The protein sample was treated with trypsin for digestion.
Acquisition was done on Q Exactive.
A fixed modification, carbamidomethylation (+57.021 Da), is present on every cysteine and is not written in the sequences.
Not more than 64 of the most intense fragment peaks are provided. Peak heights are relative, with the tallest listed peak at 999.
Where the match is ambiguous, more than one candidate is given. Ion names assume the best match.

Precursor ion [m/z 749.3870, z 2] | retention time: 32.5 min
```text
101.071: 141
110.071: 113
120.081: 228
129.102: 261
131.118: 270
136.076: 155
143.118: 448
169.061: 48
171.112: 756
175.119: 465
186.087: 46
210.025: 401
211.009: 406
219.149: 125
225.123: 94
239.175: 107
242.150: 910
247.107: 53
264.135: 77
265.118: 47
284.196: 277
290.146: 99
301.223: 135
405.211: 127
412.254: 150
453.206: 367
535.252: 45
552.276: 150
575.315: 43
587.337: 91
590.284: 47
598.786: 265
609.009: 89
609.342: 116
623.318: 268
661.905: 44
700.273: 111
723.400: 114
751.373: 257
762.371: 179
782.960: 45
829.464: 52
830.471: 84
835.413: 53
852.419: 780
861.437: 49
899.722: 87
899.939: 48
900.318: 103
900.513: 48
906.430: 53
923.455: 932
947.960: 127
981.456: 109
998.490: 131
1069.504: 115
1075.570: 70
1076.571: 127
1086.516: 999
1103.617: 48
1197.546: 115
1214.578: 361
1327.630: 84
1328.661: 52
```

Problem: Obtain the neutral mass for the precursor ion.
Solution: The expression (m/z − 1.00728) × 2 evaluates to 1496.759 Da.

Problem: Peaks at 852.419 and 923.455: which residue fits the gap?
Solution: Gap of 71.036 observed, consistent with residue mass 71.037 for alanine (A).

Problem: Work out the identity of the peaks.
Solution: y1+ = 175.119, y2+ = 290.146, y3+ = 453.206, y4+ = 552.276, y5+ = 623.318, y6+ = 751.373, y7+ = 852.419, y8+ = 923.455, y9+ = 1086.516, y10+ = 1214.578, b2+ = 171.112, b3+ = 284.196, b4+ = 412.254, b5+ = 575.315, y4-NH3+ = 535.252, y8-NH3+ = 906.430, y10-NH3+ = 1197.546, y10-H2O++ = 598.786, a2+ = 143.118, LQ internal = 242.150, LQY internal = 405.211, imm(Q) = 101.071, imm(Y) = 136.076

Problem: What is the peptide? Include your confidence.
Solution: AVLQYATQAVYDR (secure, 99%)

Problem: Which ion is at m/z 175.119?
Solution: m/z 175.119 is labelled y1+, which refers to the last residue (R), charge 1+.

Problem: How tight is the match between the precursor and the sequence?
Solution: The computed m/z is 749.3884; the error is therefore -1.9 ppm.

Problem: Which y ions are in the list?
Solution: y1, y2, y3, y4, y5, y6, y7, y8, y9 and y10.

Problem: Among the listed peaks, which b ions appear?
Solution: b2, b3, b4 and b5.